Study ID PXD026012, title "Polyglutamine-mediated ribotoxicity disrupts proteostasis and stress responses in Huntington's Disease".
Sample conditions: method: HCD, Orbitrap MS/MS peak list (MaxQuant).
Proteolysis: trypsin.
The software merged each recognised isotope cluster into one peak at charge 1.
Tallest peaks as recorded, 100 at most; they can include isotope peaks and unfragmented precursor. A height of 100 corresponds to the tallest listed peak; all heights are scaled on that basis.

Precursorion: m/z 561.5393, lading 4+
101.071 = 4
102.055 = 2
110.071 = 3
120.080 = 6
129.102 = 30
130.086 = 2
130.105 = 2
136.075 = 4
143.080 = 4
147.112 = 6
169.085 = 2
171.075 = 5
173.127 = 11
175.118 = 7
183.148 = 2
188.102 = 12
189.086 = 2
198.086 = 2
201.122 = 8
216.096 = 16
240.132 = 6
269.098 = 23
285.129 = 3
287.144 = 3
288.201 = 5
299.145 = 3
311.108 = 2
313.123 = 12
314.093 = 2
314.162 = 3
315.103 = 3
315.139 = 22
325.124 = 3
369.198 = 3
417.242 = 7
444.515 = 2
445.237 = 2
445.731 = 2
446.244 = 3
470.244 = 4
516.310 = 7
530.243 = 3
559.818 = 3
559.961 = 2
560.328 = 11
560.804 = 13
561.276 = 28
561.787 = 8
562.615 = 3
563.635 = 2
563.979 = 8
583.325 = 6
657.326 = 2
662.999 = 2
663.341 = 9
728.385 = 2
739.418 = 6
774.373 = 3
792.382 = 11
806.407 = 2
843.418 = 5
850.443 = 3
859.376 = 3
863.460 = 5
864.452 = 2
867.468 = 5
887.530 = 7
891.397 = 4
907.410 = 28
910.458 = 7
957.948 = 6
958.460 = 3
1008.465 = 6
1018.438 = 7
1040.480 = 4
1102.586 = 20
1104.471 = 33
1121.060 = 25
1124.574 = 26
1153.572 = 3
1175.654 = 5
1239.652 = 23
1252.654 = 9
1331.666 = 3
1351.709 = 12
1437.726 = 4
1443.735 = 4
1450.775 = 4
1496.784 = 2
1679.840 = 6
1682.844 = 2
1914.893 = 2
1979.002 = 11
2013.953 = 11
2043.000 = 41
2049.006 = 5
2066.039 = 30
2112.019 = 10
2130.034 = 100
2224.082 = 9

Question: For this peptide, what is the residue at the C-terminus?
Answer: Residue: arginine (R).

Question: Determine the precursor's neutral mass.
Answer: Take the m/z, subtract 1.00728, multiply what remains by 4, and you get 2242.128 Da.

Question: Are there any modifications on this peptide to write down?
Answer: Yes. Mods: oxidation on M12.

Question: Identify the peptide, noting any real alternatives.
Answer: ISGGNDKQGFPM(+15.99)KQGVLTHGR (prob. 99%)

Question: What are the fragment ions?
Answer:
m/z 101.07: imm(Q)
m/z 110.07: imm(H)
m/z 120.08: imm(F)
m/z 173.13: a2
m/z 175.12: y1
m/z 201.12: b2
m/z 240.13: b3-H2O
m/z 369.20: y3
m/z 470.24: y4
m/z 583.33: y5
m/z 739.42: y7
m/z 850.44: y15++
m/z 867.47: y8
m/z 1124.57: y10-H2O
m/z 1175.65: y11-CH4SO
m/z 1239.65: y11
m/z 1443.74: y13
m/z 1682.84: y15-NH3
m/z 1979.00: y19-CH4SO
m/z 2043.00: y19
m/z 2066.04: y20-CH4SO
m/z 2112.02: y20-H2O
m/z 2130.03: y20

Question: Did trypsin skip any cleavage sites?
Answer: The missed-cleavage count is 2, with no cut after K7 and K13.

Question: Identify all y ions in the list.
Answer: y1, y3, y4, y5, y7, y8, y11, y13, y15, y19 and y20.

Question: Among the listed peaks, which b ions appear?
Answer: b2.

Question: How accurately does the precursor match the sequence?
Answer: The mass error is +0.2 ppm, as the calculated m/z is 561.5392.